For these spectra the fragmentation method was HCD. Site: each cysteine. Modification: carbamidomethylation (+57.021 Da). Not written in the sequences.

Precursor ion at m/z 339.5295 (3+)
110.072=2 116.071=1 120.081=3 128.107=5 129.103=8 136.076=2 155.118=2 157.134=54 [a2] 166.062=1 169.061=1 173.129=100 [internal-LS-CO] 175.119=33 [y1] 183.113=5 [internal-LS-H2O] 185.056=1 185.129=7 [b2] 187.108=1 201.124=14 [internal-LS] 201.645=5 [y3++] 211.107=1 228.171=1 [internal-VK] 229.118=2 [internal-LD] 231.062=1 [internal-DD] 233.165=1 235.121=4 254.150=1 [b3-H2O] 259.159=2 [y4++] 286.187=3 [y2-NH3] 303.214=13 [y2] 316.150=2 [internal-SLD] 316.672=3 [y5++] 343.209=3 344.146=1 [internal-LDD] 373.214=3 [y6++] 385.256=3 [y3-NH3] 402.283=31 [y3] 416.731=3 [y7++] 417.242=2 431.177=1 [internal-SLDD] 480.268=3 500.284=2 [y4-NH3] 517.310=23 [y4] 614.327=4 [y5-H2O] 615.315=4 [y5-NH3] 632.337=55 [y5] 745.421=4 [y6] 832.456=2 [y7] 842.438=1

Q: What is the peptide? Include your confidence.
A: {"ALSLDDVKR": 0.99}

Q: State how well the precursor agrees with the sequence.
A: Theory gives m/z 339.5293; the error is then +0.5 ppm.

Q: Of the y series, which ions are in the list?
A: y1, y2, y3, y4, y5, y6 and y7.

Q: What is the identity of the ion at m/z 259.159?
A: The peak at m/z 259.159 is y4++: the last 4 residues (DVKR), charge 2+.

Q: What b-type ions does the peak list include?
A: b2.